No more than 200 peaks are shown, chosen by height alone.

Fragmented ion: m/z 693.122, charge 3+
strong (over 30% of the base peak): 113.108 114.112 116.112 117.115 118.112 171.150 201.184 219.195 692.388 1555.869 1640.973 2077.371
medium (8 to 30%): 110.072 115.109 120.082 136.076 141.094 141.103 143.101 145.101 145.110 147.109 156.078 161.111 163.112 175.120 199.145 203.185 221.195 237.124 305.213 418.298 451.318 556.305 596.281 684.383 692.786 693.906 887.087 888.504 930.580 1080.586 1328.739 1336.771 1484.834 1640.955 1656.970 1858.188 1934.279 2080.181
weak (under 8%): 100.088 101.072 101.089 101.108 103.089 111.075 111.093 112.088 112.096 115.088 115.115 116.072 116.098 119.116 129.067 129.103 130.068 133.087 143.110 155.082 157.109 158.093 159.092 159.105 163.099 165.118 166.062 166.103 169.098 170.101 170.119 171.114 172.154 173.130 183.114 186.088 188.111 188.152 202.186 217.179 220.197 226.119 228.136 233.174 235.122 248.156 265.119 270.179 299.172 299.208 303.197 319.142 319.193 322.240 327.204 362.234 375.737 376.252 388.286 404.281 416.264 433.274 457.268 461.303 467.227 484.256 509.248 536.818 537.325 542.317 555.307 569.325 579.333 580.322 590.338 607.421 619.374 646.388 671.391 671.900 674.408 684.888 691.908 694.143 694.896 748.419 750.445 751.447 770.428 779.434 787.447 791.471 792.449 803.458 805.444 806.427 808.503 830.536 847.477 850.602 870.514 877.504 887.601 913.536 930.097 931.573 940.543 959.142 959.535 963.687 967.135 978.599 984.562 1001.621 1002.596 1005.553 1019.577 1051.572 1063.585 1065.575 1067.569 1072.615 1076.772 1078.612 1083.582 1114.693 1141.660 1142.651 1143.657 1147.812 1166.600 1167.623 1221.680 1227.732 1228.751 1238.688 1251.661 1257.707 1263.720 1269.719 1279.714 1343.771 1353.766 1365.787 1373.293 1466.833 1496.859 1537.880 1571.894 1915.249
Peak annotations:
  451.318 y1 +K(itraq8)
  607.421 y2 +R
  930.580 y5 +PPE
  1001.621 y6 +A
  1114.693 y7 +I
  830.536 y9++ +K(itraq8)I
  418.298 b1 +(itraq8)-I
  850.602 b2 +K(itraq8)
  963.687 b3 +I
  1076.772 b4 +I
  1147.812 b5 +A
  913.536 y5-NH3
  2077.371 parent
  112.088 immonium R-NH3
  305.213 cleaved tag
  113.108 reporter ion
  114.112 reporter ion
  115.109 reporter ion
  115.115 reporter ion
  116.112 reporter ion
  117.115 reporter ion
  118.112 reporter ion
  119.116 reporter ion
Peptide: (itraq8)-IK(itraq8)IIAPPERK(itraq8) (probable)
Chemical formula: C75[13C]21H169N24[15N]3O22
Monoisotopic mass: 2076.3551 Da
Explained intensity: 34%
Backbone bonds with an ion: 7 of 9
Measured neutral mass: 2076.344 Da

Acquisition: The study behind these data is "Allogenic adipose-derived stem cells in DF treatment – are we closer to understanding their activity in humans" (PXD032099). Organism: Homo sapiens. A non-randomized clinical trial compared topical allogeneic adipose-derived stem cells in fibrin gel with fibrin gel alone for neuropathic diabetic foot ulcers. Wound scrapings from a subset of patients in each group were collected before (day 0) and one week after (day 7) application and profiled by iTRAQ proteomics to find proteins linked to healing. Experimental condition: material: wound scraping; clinical group: neuropathic diabetic foot ulcer. Proteolytic enzyme: trypsin. Instrument | Q Exactive. Fragment m/z values are singly charged equivalents where a charge could be assigned, and as recorded otherwise.